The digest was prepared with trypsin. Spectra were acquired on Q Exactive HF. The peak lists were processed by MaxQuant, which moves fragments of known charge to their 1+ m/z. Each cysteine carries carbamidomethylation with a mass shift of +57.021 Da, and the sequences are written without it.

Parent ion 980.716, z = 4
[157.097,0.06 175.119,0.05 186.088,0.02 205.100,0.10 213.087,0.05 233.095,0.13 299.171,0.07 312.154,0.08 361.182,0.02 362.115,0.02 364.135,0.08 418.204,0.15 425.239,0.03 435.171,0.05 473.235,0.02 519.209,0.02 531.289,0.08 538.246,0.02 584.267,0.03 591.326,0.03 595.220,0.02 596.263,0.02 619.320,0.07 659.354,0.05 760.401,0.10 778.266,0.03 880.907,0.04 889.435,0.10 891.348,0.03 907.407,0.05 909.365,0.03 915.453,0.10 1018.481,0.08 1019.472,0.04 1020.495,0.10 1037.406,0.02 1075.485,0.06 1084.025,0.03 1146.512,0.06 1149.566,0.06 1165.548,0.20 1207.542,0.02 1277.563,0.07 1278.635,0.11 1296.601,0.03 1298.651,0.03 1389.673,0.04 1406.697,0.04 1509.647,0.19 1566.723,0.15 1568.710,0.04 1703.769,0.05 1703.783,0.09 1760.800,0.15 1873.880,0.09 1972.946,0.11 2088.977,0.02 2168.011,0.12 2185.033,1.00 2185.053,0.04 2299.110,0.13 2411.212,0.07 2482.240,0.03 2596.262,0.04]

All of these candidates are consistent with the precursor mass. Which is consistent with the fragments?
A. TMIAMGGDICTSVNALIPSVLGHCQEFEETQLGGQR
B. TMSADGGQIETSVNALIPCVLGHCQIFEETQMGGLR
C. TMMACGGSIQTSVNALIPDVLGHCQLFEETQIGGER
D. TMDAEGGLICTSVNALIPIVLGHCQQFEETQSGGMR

The answer is TMMACGGSIQTSVNALIPDVLGHCQLFEETQIGGER, option C. Matched b and y ions by option: 2 for A, 6 for B, 28 for C and 2 for D.

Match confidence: firm
Peak labels: {"y1": 175.119, "y3": 361.182, "y4": 418.204, "y5": 531.289, "y6": 659.354, "y7": 760.401, "y8": 889.435, "y9": 1018.481, "y10": 1165.548, "y11": 1278.635, "y12": 1406.697, "y13": 1566.723, "y14": 1703.783, "y15": 1760.800, "y15++": 880.907, "y16": 1873.880, "y17": 1972.946, "y19": 2185.033, "y20++": 1149.566, "y21": 2411.212, "y22": 2482.240, "y23": 2596.262, "y23++": 1298.651, "b2": 233.095, "b3": 364.135, "b4": 435.171, "b9": 909.365, "b15": 1509.647, "y12-NH3": 1389.673, "y19-NH3": 2168.011, "y19-H2O++": 1084.025, "b8-H2O": 778.266, "b9-H2O": 891.348, "a2": 205.100, "NA internal": 186.088, "PD internal": 213.087, "NAL internal": 299.171, "PDV internal": 312.154, "CGGS internal": 362.115, "IPDV internal": 425.239, "PDVLGH internal": 619.320}